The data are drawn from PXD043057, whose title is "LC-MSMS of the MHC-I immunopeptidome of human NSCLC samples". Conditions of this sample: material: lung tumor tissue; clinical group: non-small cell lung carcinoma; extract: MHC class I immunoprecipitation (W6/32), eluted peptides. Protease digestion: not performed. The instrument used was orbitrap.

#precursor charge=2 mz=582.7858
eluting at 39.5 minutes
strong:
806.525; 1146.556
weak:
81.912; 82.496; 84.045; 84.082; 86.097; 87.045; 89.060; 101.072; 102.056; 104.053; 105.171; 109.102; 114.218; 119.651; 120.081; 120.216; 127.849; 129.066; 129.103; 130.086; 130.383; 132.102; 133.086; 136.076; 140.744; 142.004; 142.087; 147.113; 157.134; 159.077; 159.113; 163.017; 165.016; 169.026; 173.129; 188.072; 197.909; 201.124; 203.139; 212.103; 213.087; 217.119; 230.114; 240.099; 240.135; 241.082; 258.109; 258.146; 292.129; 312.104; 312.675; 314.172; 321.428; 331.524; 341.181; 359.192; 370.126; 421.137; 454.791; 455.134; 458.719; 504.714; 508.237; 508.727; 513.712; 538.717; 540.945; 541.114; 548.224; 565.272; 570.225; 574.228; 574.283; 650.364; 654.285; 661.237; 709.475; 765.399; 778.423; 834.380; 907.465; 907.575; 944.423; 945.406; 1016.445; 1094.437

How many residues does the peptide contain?
9 residues.

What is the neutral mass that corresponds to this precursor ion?
Computed: 1163.557 Da. Method: (m/z − 1.00728) × 2.

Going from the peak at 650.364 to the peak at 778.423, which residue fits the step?
It works out to 128.059, which fits glutamine (Q) (residue mass 128.059).

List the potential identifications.
QEEQRYQAL [confident, 99%]

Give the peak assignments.
immonium E-H2O 84.045
immonium L/I 86.097
a1 101.072
immonium E 102.056
y1 132.102
immonium Y 136.076
y2 203.139
a2 230.114
b2-H2O 240.099
b2-NH3 241.082
b2 258.109
y3-NH3 314.172
b3-NH3 370.126
b8-H2O++ 508.237
b8-NH3++ 508.727
y5 650.364
b5-NH3 654.285
y6 778.423
b6 834.380
y7 907.465
b7-H2O 944.423
b7-NH3 945.406
b8-NH3 1016.445
Likely interfering peptide: GTVTPPPRLVK [z=2] - y1 147.113, b2 159.077, b3 258.146, b4 359.192, y6 709.475, y7 806.525, y8 907.575